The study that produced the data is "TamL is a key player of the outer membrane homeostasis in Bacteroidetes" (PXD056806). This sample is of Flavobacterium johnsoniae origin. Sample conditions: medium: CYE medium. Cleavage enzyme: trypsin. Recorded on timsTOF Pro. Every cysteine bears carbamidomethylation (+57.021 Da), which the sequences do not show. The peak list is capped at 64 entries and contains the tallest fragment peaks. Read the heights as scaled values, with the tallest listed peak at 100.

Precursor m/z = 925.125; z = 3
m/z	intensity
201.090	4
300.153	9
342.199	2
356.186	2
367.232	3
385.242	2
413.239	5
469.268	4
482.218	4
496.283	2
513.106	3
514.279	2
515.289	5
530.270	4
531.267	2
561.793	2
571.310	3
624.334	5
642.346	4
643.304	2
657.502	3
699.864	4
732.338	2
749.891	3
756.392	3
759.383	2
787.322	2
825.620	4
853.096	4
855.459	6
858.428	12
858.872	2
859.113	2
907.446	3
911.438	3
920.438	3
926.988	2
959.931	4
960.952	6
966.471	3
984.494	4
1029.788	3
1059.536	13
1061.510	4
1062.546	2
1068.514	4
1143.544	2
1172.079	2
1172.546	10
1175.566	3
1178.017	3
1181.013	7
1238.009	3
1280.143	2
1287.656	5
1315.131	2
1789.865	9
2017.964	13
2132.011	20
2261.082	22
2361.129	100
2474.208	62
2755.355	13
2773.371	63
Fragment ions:
m/z 1059.536: y10
m/z 530.270: y10²⁺
m/z 1287.656: y12 +LD
m/z 1789.865: y16
m/z 2017.964: y18 +VE
m/z 2132.011: y19 +N
m/z 2361.129: y21 +TQ
m/z 2474.208: y22 +I
m/z 858.428: y23³⁺ +V
m/z 201.090: b2 +AE
m/z 300.153: b3 +V
m/z 413.239: b4 +I
m/z 514.279: b5 +T
m/z 642.346: b6 +Q
m/z 756.392: b7 +N
m/z 855.459: b8 +V
m/z 984.494: b9 +E
m/z 759.383: y7-NH3
m/z 1172.079: y21-H2O²⁺
m/z 1172.546: y21-NH3²⁺
m/z 496.283: b5-H2O
m/z 624.334: b6-H2O
m/z 966.471: b9-H2O
m/z 385.242: a4
m/z 2773.371: parent
Peptide call: AEVITQNVEWSTQLDPEGGSDKLEK, probability 90%
Mods: none; Molecular formula: C119H189N31O45; Matched intensity: 71%; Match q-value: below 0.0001; Precursor neutral mass: 2772.353 Da; Residues the ladder does not order: A1-E2, W10-Q13, L14-D15, P16-K25